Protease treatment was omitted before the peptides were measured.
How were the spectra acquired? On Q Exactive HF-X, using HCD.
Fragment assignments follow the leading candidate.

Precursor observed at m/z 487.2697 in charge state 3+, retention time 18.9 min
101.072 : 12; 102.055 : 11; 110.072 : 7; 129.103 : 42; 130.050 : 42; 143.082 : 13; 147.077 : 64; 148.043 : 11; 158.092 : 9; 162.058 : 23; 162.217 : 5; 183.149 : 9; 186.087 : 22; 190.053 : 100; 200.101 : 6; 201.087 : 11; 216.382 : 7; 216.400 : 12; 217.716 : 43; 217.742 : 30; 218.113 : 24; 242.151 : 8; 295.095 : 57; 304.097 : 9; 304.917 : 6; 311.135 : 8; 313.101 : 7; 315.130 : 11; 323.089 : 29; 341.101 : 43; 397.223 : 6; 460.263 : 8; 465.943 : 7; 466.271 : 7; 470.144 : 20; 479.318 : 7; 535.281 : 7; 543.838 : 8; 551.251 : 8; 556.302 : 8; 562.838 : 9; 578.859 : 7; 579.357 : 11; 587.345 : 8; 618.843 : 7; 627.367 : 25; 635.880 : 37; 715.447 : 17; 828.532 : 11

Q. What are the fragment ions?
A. imm(Q) at 101.072, imm(E) at 102.055, y1-NH3 at 130.050, y1 at 147.077, int. NA-CO at 158.092, a1 at 162.058, int. NA at 186.087, b1 at 190.053, y2-H2O at 200.101, y2-NH3 at 201.087, y2 at 218.113, int. LQ at 242.151, b2 at 304.097, b3-CH4SO at 311.135, int. NAE at 315.130, y10++ at 578.859, y11-NH3++ at 627.367, y11++ at 635.880, y6 at 715.447, y7 at 828.532

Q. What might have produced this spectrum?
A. {"[Acetyl]-M[Oxidation]NAEKLKKLQAQ": "near certain, 99%"}

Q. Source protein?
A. Transcription factor BTF3 (HERILL_LOCUS14353, A0A7R8V4G1), residues 1 to 12.

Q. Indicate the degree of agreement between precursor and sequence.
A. The m/z should be 487.2694 in theory, so the error is +0.6 ppm.

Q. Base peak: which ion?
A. m/z 190.053 = b1; the first residue (M), charge 1+.

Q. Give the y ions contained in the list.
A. y1, y2, y6, y7, y10 and y11.